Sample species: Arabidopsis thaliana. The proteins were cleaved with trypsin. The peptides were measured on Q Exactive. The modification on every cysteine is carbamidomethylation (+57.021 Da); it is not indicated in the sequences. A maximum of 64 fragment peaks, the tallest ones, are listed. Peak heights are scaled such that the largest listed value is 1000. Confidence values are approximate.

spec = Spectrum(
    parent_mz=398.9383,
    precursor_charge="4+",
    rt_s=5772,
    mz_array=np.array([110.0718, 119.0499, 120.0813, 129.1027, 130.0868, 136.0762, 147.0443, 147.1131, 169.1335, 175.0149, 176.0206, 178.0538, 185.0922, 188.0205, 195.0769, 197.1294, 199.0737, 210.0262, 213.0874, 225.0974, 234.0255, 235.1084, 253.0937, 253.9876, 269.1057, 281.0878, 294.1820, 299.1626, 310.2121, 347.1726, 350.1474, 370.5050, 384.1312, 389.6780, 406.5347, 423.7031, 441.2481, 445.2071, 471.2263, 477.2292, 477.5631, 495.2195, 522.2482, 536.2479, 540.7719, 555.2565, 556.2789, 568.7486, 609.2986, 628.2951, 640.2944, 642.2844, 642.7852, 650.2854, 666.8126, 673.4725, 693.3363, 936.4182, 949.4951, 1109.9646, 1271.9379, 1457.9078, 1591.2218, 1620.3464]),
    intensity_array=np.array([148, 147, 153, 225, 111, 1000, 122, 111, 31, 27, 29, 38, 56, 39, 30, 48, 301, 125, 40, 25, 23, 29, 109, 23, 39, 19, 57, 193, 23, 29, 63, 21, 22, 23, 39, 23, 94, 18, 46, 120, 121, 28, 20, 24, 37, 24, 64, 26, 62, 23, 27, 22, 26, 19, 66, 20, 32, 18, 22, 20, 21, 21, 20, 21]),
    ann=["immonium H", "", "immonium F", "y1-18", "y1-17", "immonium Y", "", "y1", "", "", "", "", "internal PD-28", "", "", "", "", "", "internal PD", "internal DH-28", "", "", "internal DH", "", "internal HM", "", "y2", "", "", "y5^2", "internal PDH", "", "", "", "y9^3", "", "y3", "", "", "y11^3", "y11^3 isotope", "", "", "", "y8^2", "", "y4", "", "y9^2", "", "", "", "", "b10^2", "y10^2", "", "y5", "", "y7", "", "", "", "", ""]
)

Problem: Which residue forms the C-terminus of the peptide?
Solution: Lysine, written K.

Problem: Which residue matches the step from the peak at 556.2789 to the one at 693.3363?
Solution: The gap equals 137.0574 and corresponds to histidine (H), which has a residue mass of 137.0589.

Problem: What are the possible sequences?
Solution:
* YPDHMKQHDFFK - 99%